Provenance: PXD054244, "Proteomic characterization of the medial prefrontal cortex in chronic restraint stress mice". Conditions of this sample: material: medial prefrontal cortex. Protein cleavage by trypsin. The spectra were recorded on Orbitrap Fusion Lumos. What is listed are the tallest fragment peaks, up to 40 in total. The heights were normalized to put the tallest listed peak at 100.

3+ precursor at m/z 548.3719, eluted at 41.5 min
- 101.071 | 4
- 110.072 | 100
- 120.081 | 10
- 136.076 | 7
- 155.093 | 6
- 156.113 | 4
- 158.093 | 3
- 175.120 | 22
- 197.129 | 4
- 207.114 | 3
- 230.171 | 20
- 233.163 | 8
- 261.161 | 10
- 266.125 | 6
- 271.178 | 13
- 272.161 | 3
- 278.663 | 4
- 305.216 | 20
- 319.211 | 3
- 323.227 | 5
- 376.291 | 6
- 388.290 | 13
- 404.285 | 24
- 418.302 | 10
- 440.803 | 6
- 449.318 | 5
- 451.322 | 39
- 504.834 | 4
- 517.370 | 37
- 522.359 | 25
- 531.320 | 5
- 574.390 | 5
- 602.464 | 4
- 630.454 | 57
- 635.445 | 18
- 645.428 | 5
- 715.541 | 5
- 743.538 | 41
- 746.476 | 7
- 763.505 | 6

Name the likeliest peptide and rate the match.
(+304.21)-VLLLHQLAK(+304.21) 99%

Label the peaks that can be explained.
101.071 -> imm. Q, 110.072 -> imm. H, 266.125 -> internal-HQ, 305.216 -> cleaved tag, 376.291 -> a1, 404.285 -> b1, 440.803 -> b5++, 451.322 -> y1, 504.834 -> b6++, 517.370 -> b2, 522.359 -> y2, 602.464 -> a3, 630.454 -> b3, 635.445 -> y3, 715.541 -> a4, 743.538 -> b4, 746.476 -> y4-NH3, 763.505 -> y4

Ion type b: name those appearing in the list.
b1, b2, b3, b4, b5 and b6.

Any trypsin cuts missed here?
None were missed.

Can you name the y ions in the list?
y1, y2, y3 and y4.